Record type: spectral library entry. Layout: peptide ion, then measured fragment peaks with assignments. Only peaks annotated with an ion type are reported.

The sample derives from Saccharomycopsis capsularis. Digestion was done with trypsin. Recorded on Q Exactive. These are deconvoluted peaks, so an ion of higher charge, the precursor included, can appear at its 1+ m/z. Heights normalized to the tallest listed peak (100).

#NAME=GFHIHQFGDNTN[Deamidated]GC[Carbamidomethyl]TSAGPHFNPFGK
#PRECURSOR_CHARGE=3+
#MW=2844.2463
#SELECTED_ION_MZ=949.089
"mass","rel_int","annotation"
"110.071","56","immonium H"
"120.080","16","immonium F"
"129.102","25","y1-H2O"
"130.085","12","y1-NH3"
"133.042","5","immonium C(cam)"
"147.112","14","y1"
"177.102","5","a2"
"186.123","14","y2-H2O"
"204.133","38","y2"
"207.124","4","internal PH-CO"
"217.133","7","internal PF-CO"
"223.155","7","internal HI-CO"
"235.119","8","internal PH"
"245.127","5","internal PF"
"251.149","12","internal HI"
"266.124","9","internal HQ"
"285.133","5","internal FH"
"302.149","5","internal PFG"
"324.143","48","b3-H2O"
"342.154","100","b3"
"351.200","16","y3"
"427.242","9","a4"
"448.253","47","y4"
"455.237","27","b4"
"536.274","4","y10 2+"
"562.293","14","y5"
"564.300","13","a5"
"592.293","18","b5"
"627.784","5","b11 2+"
"709.365","15","y6"
"720.356","12","b6"
"796.348","6","y15 2+"
"846.425","7","y7"
"867.413","10","b7"
"943.466","20","y8"
"1000.495","34","y9"
"1039.465","16","b9"
"1071.522","11","y10"
"1153.506","10","b10"
"1158.562","9","y11"
"1259.596","4","y12"
"1369.578","9","b12"
"1476.656","19","y14"
"1591.667","4","y15"
"1692.745","8","y16"
"2397.960","13","b22"
$$$$
Conf.: 99%